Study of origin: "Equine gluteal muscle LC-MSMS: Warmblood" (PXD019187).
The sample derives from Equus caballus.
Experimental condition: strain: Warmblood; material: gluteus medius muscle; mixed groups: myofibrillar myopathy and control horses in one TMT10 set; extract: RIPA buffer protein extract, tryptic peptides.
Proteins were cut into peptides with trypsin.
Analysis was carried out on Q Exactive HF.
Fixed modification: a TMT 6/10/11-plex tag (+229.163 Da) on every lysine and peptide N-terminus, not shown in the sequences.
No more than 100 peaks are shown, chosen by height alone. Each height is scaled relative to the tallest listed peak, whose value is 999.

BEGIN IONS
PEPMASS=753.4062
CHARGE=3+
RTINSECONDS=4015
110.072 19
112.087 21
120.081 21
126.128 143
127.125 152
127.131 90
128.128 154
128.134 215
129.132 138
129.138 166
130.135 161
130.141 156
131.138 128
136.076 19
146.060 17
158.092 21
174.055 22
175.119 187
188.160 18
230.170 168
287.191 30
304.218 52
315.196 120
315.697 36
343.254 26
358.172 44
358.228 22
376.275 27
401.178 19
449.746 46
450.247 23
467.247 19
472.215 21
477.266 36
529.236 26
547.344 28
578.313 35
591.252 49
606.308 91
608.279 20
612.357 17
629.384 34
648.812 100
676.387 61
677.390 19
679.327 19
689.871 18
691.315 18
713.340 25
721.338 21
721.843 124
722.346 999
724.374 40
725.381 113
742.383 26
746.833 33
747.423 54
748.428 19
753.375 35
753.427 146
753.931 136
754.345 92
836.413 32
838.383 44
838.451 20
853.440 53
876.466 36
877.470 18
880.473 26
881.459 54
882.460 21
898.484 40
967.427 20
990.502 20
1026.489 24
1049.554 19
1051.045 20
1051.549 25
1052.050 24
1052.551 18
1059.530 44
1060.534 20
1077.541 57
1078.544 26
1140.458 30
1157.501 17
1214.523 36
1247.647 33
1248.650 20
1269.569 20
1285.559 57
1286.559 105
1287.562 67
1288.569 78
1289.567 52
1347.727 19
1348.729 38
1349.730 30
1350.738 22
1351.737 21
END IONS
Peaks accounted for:
175.119  y1 +R
629.384  y5
315.196  y5²⁺
898.484  y8 +PGD
449.746  y8²⁺
287.191  b1 +G
547.344  b3 +FL
676.387  b4 +E
747.423  b5 +A
876.466  b6 +E
990.502  b8 +GG
1077.541  b9 +S
1247.647  b11 +VA
158.092  y1-NH3
612.357  y5-NH3
880.473  y8-H2O
881.459  y8-NH3
1059.530  b9-H2O
112.087  imm R-NH3
120.081  imm F
230.170  cleaved tag
126.128  reporter
127.125  reporter
127.131  reporter
128.128  reporter
128.134  reporter
129.132  reporter
129.138  reporter
130.135  reporter
130.141  reporter
131.138  reporter
315.697  y5²⁺+i
450.247  y8²⁺+i
677.390  b4+i
748.428  b5+i
877.470  b6+i
882.460  y8-NH3+i
1060.534  b9-H2O+i
1078.544  b9+i
1248.650  b11+i
Likeliest peptide: GFLEAEGGSVALPGDGQLRR (0.99)
Modifications: only the fixed ones
Calculated mass: 2257.2018 Da
Bonds covered: 11 of 19
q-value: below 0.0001
Order taken from the database: F2-L3, V10-A11, P13-D15, G16-R19